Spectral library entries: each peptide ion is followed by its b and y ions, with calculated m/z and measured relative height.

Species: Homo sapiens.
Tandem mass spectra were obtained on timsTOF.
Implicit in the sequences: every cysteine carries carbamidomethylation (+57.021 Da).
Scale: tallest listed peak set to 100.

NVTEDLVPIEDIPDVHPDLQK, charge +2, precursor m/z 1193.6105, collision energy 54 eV
214.1186 (100) [b2]
388.2554 (47) [y3]
503.2824 (24) [y4]
559.2358 (35) [b5]
600.3351 (6) [y5]
672.3199 (77) [b6]
737.3940 (42) [y6]
771.3883 (47) [b7]
836.4625 (16) [y7]
1048.5422 (5) [y9]
1405.6958 (20) [y12]
1615.8326 (38) [y14]

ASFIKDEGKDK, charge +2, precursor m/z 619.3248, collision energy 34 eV
262.1397 (28) [y2]
306.1448 (57) [b3]
390.2347 (42) [y3]
419.2289 (26) [b4]
447.2562 (59) [y4]
576.2988 (100) [y5]
662.3508 (33) [b6]
691.3257 (7) [y6]
791.3934 (38) [b7]
819.4207 (71) [y7]
848.4149 (30) [b8]
932.5048 (58) [y8]
976.5098 (26) [b9]
1079.5731 (23) [y9]
1091.5367 (6) [b10]

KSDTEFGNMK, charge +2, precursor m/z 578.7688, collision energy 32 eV
331.1612 (69) [b3]
449.2177 (84) [y4]
561.2515 (58) [b5]
596.2861 (56) [y5]
708.3199 (100) [b6]
725.3287 (84) [y6]
765.3414 (52) [b7]
826.3763 (59) [y7]
879.3843 (62) [b8]
941.4033 (24) [y8]
1028.4353 (57) [y9]

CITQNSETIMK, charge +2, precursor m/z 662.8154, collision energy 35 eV
375.1697 (100) [b3]
391.2374 (44) [y3]
492.2850 (54) [y4]
621.3276 (56) [y5]
704.3032 (22) [b6]
822.4026 (60) [y7]
833.3458 (40) [b7]
950.4612 (52) [y8]
1051.5088 (66) [y9]

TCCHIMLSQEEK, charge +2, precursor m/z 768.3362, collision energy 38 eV
559.1752 (88) [b4]
672.2592 (47) [b5]
733.3727 (87) [y6]
803.2997 (46) [b6]
864.4131 (61) [y7]
916.3838 (32) [b7]
977.4972 (28) [y8]
1114.5562 (100) [y9]
1131.4744 (20) [b9]
1274.5868 (41) [y10]